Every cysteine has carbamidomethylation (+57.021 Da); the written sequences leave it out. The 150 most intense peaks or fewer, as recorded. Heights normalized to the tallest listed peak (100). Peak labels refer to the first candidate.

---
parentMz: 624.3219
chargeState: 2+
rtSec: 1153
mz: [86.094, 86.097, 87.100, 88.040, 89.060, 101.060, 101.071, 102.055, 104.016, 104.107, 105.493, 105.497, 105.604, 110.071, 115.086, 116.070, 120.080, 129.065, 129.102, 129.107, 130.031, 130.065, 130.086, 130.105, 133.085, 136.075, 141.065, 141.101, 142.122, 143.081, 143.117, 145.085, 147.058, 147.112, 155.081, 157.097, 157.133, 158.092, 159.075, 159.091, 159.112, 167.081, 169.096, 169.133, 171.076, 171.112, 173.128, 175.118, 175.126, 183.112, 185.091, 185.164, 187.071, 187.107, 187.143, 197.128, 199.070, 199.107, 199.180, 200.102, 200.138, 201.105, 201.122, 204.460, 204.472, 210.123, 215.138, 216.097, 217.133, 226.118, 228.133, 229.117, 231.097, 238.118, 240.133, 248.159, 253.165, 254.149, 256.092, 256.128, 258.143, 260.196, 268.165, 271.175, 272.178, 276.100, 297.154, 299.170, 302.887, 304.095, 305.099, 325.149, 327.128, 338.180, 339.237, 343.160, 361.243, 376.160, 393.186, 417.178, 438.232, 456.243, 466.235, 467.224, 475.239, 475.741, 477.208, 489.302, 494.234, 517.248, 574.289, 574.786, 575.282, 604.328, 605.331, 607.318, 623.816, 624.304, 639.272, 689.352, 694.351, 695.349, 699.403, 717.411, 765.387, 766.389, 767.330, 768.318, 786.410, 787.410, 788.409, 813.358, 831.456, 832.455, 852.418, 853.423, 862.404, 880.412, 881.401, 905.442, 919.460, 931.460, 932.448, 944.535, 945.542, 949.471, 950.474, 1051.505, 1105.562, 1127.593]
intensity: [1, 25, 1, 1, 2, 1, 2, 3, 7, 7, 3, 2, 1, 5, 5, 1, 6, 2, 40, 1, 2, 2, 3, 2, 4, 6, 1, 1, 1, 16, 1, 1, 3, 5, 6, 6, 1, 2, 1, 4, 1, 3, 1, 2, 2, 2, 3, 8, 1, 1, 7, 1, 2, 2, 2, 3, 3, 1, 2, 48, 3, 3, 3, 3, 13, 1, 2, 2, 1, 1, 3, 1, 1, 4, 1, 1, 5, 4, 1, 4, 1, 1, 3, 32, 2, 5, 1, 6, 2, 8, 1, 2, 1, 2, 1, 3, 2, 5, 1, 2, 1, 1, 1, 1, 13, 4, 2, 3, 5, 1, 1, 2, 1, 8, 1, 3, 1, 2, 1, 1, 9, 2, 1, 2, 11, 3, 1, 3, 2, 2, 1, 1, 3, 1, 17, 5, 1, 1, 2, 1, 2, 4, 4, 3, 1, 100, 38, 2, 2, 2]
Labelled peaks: 175.118 -> y1+ +R, 393.186 -> y2+ +W[Dioxidation], 494.234 -> y3+ +T, 607.318 -> y4+ +I, 694.351 -> y5+ +S, 765.387 -> y6+ +A, 852.418 -> y7+ +S, 949.471 -> y8+ +P, 475.239 -> y8++, 1105.562 -> y10+ +GV, 143.081 -> b2+ +AA, 200.102 -> b3+ +G, 299.170 -> b4+ +V, 158.092 -> y1-NH3+, 376.160 -> y2-NH3+, 477.208 -> y3-NH3+, 931.460 -> y8-H2O+, 932.448 -> y8-NH3+, 466.235 -> y8-H2O++, 115.086 -> a2+, 271.175 -> a4+, 101.071 -> int AG-CO, 129.065 -> int AG, 129.102 -> int GV-CO, 141.065 -> int SA-H2O, 157.097 -> int GV, 159.075 -> int SA, 167.081 -> int PS-H2O, 169.133 -> int VP-CO, 173.128 -> int SI-CO, 183.112 -> int SI-H2O, 185.091 -> int PS, 187.143 -> int IT-CO, 197.128 -> int VP, 201.122 -> int SI, 215.138 -> int IT, 228.133 -> int AGV, 238.118 -> int PSA-H2O, 254.149 -> int GVP, 256.128 -> int PSA, 343.160 -> int PSAS, 456.243 -> int PSASI, 86.097 -> imm L/I, 159.091 -> imm W, 87.100 -> imm L/I isotope, 201.105 -> b3+ isotope, 272.178 -> a4+ isotope, 475.741 -> y8++ isotope, 695.349 -> y5+ isotope, 766.389 -> y6+ isotope, 853.423 -> y7+ isotope, 950.474 -> y8+ isotope
Assignment: AAGVPSASITW[Dioxidation]R, 90%
Modified residues: dioxidation on W11 | Molecular formula: C54H86N16O18 | Calculated mass: 1246.6306 Da | Backbone bonds with an ion: 10 of 11 | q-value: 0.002 | Protein match: Basement membrane-specific heparan sulfate proteoglycan core protein (Hspg2, Q05793) | Position in protein: 1978-1989 | Organism: Mus musculus | Precursor neutral mass: 1246.629 Da

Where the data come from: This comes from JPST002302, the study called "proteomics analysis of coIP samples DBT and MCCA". The material is from Mus musculus. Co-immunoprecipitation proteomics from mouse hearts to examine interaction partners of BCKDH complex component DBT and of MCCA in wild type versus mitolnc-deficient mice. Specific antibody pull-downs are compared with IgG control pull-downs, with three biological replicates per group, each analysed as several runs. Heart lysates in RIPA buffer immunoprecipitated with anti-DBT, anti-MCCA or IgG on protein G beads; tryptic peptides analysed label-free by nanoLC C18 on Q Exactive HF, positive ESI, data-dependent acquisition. Digestion protease: trypsin. Fragmentation technique: HCD.